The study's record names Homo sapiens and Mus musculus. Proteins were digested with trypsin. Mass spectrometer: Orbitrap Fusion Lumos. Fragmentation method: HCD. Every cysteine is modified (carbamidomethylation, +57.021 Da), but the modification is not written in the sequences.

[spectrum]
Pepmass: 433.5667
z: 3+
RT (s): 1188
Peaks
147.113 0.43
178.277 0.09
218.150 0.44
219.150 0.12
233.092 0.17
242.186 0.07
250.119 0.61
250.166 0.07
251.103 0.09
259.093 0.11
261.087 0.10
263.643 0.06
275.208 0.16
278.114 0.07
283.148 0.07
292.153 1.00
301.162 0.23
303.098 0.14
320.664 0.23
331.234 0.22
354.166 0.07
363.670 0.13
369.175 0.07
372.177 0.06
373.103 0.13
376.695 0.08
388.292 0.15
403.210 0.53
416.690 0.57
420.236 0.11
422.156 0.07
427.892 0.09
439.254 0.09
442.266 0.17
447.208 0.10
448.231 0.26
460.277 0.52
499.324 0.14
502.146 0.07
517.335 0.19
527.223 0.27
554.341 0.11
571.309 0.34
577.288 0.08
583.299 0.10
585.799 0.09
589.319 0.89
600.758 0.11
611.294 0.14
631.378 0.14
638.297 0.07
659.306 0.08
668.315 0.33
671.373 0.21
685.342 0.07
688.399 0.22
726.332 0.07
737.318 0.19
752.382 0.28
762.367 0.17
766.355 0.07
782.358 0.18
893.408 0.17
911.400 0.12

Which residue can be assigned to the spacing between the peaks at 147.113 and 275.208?
Taking the difference yields 128.095, in agreement with lysine (K), residue mass 128.095.

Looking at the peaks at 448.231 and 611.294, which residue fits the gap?
The interval measures 163.063 and matches tyrosine (Y), residue mass 163.063.

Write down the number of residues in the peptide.
Residue count: 11.

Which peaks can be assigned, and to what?
y1 147.113, b6 668.315, b4 448.231, b3 301.162, y6 688.399, y6-NH3 671.373, y4 517.335, b7 782.358, y2 275.208, y3 388.292, y4-H2O 499.324, b5 611.294, y5 631.378, b8 911.400, a4 420.236, a5 583.299, precursor-NH3^3+ 427.892, y4-H2O^2+ 250.166

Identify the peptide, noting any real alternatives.
GSRFYGNELKK, 99%
Probably co-isolated: NYEEIAK, charge 2, m/z 433.72; its peaks: y2 218.150, b2 278.114, y3 331.234, y4 460.277, y5 589.319, y6 752.382